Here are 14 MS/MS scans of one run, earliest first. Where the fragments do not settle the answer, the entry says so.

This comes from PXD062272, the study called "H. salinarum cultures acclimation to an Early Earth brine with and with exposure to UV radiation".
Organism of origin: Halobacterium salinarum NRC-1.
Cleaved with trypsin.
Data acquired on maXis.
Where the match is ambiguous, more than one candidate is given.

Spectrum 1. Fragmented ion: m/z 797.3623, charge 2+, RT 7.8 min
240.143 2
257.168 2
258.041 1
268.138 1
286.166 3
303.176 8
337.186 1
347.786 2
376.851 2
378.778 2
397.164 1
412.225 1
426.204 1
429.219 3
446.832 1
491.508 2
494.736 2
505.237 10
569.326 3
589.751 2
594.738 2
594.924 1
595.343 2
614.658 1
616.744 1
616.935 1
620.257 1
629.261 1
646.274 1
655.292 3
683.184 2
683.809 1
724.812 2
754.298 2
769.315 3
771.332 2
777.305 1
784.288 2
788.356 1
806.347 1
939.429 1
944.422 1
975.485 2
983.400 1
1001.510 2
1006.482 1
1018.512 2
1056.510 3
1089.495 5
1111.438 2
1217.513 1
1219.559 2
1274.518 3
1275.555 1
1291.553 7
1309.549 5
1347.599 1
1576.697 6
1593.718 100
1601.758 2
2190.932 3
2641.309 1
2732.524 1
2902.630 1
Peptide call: AGRPTETNFDSDAGR
How sure: fairly high
Monoisotopic mass: 1592.7179 Da; Cleavages seen: 4 of 14; Source protein: ABC-type transport system periplasmic substrate-binding protein (Probable substrateglycerol-3-phosphate) (ugpB, Q9HHQ8)
Annotated peaks: 1593.718 = precursor, 505.237 = y5, 303.176 = y3, 1291.553 = b12, 1309.549 = y12, 1089.495 = b10, 1274.518 = b12-NH3, 655.292 = y12²⁺, 257.168 = a3, 724.812 = y13-NH3²⁺, 268.138 = b3-NH3, 646.274 = b12²⁺, 620.257 = y6, 788.356 = precursor-H2O²⁺

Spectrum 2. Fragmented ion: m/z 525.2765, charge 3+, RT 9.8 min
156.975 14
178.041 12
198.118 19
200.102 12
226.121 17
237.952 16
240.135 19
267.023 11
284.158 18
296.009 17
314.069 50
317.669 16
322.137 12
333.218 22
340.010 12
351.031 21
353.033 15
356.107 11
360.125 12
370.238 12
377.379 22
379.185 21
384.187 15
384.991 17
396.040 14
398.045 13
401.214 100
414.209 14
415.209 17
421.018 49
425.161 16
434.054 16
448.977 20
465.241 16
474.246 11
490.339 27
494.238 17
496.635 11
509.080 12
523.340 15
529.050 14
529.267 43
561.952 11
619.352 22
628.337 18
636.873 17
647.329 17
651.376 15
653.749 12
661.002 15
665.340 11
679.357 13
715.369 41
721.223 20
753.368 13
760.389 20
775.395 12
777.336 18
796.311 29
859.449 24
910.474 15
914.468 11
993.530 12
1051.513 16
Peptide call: KSDSLTAGVSVQPER
How sure: fairly high
Monoisotopic mass: 1572.8107 Da; Cleavages seen: 5 of 14; Source protein: CARDB domain-containing protein (VNG_1475C, Q9HPT8)
Annotated peaks: 401.214 = y3, 529.267 = y4, 715.369 = y6, 859.449 = b9, 760.389 = b8, 628.337 = y5, 384.187 = y3-NH3

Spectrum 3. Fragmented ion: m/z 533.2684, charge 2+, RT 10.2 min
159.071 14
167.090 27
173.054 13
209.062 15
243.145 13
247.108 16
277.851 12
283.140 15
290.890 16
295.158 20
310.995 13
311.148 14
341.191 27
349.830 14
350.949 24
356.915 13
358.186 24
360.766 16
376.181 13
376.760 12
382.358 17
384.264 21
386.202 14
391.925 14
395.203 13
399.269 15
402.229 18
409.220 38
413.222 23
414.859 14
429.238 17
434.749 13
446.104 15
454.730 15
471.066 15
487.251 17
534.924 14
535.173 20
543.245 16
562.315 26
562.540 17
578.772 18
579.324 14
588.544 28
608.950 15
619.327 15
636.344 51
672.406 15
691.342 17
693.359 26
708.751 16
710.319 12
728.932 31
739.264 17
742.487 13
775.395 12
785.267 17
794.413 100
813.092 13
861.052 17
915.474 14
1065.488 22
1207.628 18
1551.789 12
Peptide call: GDVTGGGLAYR
How sure: high
Monoisotopic mass: 1064.5251 Da; Cleavages seen: 6 of 10; Source protein: Phosphate transport system permease protein (pstC2, Q9HS11)
Annotated peaks: 794.413 = y8, 636.344 = y6, 409.220 = y3, 693.359 = y7, 619.327 = y6-NH3, 579.324 = y5, 173.054 = b2

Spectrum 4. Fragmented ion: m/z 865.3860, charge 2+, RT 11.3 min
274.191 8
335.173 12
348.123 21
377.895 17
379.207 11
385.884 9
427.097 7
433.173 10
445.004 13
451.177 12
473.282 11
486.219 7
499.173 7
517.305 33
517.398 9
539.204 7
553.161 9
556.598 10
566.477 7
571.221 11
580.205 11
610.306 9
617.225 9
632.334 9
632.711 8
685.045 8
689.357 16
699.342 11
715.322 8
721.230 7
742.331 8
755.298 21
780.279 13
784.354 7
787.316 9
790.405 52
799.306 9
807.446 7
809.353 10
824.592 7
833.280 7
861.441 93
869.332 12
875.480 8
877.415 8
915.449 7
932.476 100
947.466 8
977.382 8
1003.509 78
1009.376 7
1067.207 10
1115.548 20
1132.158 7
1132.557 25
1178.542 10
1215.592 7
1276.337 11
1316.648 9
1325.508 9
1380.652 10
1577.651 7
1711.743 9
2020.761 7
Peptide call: YGETM[+15.9949]EAAATGDLTQR
How sure: high
Monoisotopic mass: 1728.7625 Da; Cleavages seen: 10 of 15; Source protein: Sensory rhodopsin I transducer (htr1, P0DMI3)
Annotated peaks: 932.476 = y9, 861.441 = y8, 1003.509 = y10, 790.405 = y7, 517.305 = y4, 1132.557 = y11, 348.123 = internal-M[+15.9949]EA, 689.357 = y6, 780.279 = b7-H2O, 451.177 = b4, 869.332 = b8, 580.205 = b5-H2O, 433.173 = b4-H2O, 1380.652 = y13, 632.334 = y5, 1316.648 = y13-CH4SO, 915.449 = y9-NH3, 1215.592 = y12-CH4SO

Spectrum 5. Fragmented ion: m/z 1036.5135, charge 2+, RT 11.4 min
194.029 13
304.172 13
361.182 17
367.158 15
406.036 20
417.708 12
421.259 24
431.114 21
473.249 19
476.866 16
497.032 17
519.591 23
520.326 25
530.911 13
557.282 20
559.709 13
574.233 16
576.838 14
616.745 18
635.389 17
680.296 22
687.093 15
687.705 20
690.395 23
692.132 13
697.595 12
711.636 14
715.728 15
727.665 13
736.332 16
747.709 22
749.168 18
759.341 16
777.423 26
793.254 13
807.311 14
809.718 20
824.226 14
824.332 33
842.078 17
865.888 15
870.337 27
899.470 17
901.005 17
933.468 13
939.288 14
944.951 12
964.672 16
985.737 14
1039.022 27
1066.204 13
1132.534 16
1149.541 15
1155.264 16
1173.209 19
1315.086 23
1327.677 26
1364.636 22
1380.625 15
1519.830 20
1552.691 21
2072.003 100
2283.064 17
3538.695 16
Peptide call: AIHVVSTSQDTVVASTDDAR
How sure: fairly high
Monoisotopic mass: 2071.0182 Da; Cleavages seen: 6 of 19; Source protein: Transducer protein BasT (basT, B0R6I4)
Annotated peaks: 777.423 = b8-H2O, 520.326 = b5, 421.259 = b4, 690.395 = b7-H2O, 1364.636 = y13, 361.182 = y3, 1149.541 = y11, 933.468 = y9

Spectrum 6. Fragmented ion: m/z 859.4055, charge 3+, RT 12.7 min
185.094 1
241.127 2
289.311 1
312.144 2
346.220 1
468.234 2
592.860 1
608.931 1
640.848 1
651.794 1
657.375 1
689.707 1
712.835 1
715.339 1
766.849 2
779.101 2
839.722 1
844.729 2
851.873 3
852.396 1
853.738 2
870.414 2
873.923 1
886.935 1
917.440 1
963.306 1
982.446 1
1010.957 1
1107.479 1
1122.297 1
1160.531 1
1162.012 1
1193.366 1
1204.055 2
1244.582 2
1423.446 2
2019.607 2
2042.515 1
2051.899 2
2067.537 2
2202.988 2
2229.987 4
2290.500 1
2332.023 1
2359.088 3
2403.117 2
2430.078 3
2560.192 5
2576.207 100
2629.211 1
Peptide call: TRADLEETQAEAETAREEAEQAK
How sure: low
Annotated peaks: 2576.207 = precursor, 2229.987 = y20-H2O, 2430.078 = b22, 2359.088 = b21, 853.738 = precursor-NH3³⁺, 766.849 = y14²⁺, 1244.582 = b11, 241.127 = b2-NH3, 1107.479 = b20-NH3²⁺, 886.935 = b16²⁺

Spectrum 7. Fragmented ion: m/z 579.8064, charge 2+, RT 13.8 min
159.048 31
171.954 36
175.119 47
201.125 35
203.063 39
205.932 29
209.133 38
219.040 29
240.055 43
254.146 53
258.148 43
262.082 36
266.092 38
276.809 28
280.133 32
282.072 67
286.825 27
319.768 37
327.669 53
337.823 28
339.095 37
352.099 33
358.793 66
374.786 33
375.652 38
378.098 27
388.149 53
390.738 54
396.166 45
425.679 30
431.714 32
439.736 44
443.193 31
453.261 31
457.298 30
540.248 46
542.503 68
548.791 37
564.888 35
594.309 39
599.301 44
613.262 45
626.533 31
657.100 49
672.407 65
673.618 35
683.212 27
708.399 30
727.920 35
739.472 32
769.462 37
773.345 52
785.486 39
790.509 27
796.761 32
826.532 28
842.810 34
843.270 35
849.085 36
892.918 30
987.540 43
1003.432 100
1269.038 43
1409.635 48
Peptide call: GNDSIDAVVLR
How sure: fairly high
Monoisotopic mass: 1157.6041 Da; Cleavages seen: 4 of 10; Source protein: Proteinase IV homolog (edp, Q9HRN3)
Annotated peaks: 672.407 = y6, 175.119 = y1, 987.540 = y9, 785.486 = y7

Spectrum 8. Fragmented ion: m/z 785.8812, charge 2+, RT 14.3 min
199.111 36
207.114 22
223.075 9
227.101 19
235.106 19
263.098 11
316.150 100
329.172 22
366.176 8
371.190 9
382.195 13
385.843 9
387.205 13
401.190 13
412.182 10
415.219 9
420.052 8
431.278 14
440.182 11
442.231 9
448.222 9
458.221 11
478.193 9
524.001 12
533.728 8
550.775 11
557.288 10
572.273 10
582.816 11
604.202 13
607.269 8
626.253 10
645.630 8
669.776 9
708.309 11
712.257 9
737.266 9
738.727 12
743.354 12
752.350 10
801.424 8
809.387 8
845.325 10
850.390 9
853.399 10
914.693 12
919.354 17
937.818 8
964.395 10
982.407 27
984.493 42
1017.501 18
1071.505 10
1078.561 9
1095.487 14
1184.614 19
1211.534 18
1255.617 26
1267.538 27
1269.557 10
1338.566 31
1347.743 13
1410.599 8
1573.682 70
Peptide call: IEQAELTAGAEAAPEA
How sure: fairly high
Monoisotopic mass: 1569.7522 Da; Cleavages seen: 5 of 15; Source protein: Gas vesicle protein A1 (gvpA, P08958)
Annotated peaks: 316.150 = y3, 984.493 = b10, 1255.617 = b13, 458.221 = y5, 442.231 = b4, 371.190 = b3
Probably co-isolated: YAAGDIDDEEFTAR/2 at m/z 786.84, with 235.106 = b2, 478.193 = b5, 752.350 = y6, 982.407 = y8, 1095.487 = y9, 1267.538 = y11

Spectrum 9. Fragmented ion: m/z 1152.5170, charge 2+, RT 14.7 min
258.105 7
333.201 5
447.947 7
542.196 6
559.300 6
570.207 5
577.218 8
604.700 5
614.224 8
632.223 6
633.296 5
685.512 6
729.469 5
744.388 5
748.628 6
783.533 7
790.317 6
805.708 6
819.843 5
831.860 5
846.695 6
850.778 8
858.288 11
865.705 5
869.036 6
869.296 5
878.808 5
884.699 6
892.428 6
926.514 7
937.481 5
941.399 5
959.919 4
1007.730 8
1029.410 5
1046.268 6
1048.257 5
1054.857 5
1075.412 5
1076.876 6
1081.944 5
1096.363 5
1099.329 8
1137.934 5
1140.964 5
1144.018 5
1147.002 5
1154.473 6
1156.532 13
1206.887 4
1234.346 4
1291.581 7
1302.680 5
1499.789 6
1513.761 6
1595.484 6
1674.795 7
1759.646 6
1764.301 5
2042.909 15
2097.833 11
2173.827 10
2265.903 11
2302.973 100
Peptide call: QC[+57.0215]ENVC[+57.0215]PNDTIQIVTDNQR
How sure: low
Annotated peaks: 614.224 = b5-NH3, 1513.761 = y13, 1144.018 = precursor-NH3²⁺, 633.296 = y5, 1302.680 = y11

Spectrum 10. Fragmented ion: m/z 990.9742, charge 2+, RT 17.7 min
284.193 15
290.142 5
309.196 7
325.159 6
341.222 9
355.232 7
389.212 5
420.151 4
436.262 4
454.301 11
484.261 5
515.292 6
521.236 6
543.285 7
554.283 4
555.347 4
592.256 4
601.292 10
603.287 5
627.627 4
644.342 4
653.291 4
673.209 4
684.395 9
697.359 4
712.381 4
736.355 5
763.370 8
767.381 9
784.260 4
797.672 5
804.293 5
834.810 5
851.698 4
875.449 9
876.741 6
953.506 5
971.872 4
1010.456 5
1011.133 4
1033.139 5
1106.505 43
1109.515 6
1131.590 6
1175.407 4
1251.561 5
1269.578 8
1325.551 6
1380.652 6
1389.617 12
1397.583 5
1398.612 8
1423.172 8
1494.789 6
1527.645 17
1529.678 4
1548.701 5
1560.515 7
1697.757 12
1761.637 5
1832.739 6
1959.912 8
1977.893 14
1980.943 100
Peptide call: GIIAVEEYPTSGYPDVDR
How sure: high
Monoisotopic mass: 1979.9476 Da; Cleavages seen: 9 of 17; Source protein: Halocyanin HcpA (hcpA, Q9HPH3)
Annotated peaks: 1980.943 = precursor, 1106.505 = y10, 1527.645 = y13, 284.193 = b3, 1697.757 = y15, 454.301 = b5, 601.292 = y5, 875.449 = b8, 1269.578 = y11, 1398.612 = y12, 355.232 = b4, 1380.652 = b13, 290.142 = y2, 389.212 = y3, 1251.561 = y11-H2O, 712.381 = b7

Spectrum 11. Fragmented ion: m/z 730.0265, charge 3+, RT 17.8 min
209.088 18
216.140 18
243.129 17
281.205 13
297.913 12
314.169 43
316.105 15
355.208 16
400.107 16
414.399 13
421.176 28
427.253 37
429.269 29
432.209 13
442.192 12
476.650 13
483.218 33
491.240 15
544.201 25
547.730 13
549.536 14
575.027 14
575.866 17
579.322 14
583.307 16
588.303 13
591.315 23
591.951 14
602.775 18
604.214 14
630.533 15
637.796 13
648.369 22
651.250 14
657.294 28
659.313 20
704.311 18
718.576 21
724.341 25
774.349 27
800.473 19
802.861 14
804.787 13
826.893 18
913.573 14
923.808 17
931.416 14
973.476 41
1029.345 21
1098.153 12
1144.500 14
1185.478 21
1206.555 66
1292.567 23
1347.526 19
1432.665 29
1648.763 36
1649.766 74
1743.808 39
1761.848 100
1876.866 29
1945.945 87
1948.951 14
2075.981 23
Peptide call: LEALITDLDEAREDAEQTR
How sure: fairly high
Monoisotopic mass: 2187.0655 Da; Cleavages seen: 7 of 18; Source protein: Transducer protein BasT (basT, B0R6I4)
Annotated peaks: 1761.848 = y15, 1945.945 = y17, 314.169 = b3, 973.476 = y17²⁺, 1743.808 = y15-H2O, 427.253 = b4, 1648.763 = y14, 1432.665 = y12, 774.349 = y13²⁺, 724.341 = precursor-NH3³⁺, 602.775 = y10²⁺

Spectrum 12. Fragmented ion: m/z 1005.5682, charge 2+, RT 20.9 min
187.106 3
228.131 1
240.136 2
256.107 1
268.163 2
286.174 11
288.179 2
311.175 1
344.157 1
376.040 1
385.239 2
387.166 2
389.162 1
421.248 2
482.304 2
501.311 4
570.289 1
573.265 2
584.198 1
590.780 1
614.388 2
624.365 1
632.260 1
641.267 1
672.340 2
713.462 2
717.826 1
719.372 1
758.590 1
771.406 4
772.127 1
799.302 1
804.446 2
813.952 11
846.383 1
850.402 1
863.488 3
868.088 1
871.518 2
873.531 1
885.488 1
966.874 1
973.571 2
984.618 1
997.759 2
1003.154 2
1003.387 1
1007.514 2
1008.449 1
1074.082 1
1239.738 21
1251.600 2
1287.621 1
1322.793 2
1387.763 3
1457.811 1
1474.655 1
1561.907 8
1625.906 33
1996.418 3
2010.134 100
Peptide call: SVVVPAAM[+15.9949]PGTITGVILGVGR
How sure: high
Monoisotopic mass: 2009.1343 Da; Cleavages seen: 12 of 20; Source protein: Phosphate transport system permease protein PstA (pstA1, Q9HML7)
Annotated peaks: 2010.134 = precursor, 1625.906 = y17, 1239.738 = y13, 286.174 = b3, 501.311 = y5, 771.406 = b8, 187.106 = b2, 387.166 = internal-PAAM[+15.9949], 385.239 = b4, 804.446 = y17-H2O²⁺, 973.571 = precursor-CH4SO²⁺, 713.462 = y7, 871.518 = y9, 268.163 = b3-H2O, 614.388 = y6, 482.304 = b5, 624.365 = b7, 984.618 = y10, 1457.811 = y15

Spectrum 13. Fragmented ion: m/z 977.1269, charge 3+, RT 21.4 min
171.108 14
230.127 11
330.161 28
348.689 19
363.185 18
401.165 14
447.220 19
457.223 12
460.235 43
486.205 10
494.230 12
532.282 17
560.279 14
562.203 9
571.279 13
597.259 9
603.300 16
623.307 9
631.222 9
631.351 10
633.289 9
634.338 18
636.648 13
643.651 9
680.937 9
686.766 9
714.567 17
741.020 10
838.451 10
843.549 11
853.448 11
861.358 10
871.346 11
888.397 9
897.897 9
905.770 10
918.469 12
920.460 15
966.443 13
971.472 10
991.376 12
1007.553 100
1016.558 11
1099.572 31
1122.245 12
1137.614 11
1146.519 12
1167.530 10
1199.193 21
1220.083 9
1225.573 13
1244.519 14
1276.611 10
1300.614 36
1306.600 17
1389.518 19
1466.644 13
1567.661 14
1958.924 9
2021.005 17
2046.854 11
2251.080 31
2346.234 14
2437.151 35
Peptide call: ESLYGETEDAELDDLIEPTLHVPESK
How sure: fairly high
Monoisotopic mass: 2928.3764 Da; Cleavages seen: 9 of 25; Source protein: DUF21/CBS domain protein (hlp, Q9HN02)
Annotated peaks: 1007.553 = y9, 460.235 = y4, 1300.614 = y23²⁺, 2437.151 = y22, 2251.080 = y20, 330.161 = b3, 348.689 = y6²⁺, 363.185 = y3, 2021.005 = y18, 560.279 = y10-NH3²⁺, 853.448 = y15²⁺, 971.472 = precursor-NH3³⁺

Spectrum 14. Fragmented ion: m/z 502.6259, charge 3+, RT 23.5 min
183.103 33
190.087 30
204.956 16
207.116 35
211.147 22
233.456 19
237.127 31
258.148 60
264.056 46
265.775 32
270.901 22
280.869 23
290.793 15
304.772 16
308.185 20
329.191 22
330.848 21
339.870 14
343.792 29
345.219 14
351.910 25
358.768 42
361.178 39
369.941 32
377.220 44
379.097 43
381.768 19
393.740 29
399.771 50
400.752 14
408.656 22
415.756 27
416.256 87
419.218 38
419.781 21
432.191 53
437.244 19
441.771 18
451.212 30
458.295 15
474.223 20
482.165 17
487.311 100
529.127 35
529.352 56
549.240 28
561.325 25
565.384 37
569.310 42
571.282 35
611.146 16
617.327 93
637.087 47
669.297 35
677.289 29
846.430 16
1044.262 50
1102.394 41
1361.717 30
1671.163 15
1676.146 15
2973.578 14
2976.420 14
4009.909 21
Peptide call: SFSGILTGTILALGR
How sure: fairly high
Monoisotopic mass: 1504.8613 Da; Cleavages seen: 4 of 14; Source protein: Phosphate transport system permease protein PstA (pstA2, Q9HS12)
Annotated peaks: 416.256 = y4, 529.352 = y5, 207.116 = a2, 846.430 = b9-H2O, 345.219 = y3, 400.752 = y8²⁺